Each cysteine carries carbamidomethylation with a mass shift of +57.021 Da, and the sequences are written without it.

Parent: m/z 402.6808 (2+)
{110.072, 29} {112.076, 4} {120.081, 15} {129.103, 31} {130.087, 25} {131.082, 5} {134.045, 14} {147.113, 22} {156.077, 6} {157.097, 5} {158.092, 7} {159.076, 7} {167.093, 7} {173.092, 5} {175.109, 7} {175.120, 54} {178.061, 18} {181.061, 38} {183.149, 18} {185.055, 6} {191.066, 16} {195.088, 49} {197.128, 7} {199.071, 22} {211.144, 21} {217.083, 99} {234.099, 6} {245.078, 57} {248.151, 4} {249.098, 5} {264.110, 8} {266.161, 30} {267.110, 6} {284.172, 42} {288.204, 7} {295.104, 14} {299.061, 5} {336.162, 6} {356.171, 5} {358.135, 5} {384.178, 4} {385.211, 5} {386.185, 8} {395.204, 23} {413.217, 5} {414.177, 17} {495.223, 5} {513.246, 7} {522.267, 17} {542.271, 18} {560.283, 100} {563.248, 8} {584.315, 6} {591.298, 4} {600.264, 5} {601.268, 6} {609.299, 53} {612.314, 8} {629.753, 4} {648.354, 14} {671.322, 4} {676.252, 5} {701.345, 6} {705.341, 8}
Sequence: [+42.0106]-SDFEHK
Estimated confidence: probable, 95%
Molecular formula: C35H49N9O13
Mass error: +2.6 ppm
Share of listed intensity explained: 49%
Backbone bonds with an ion: 4 of 5
Ions assigned: [(147.113, "y1"), (284.172, "y2"), (413.217, "y3"), (560.283, "y4"), (245.078, "b2"), (129.103, "y1-H2O"), (130.087, "y1-NH3"), (266.161, "y2-H2O"), (395.204, "y3-H2O"), (542.271, "y4-H2O"), (217.083, "a2"), (249.098, "EH-H2O internal"), (267.110, "EH internal"), (414.177, "FEH internal"), (110.072, "imm(H)"), (120.081, "imm(F)")]

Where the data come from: Sample source (organism): Homo sapiens. The fragments were produced by HCD.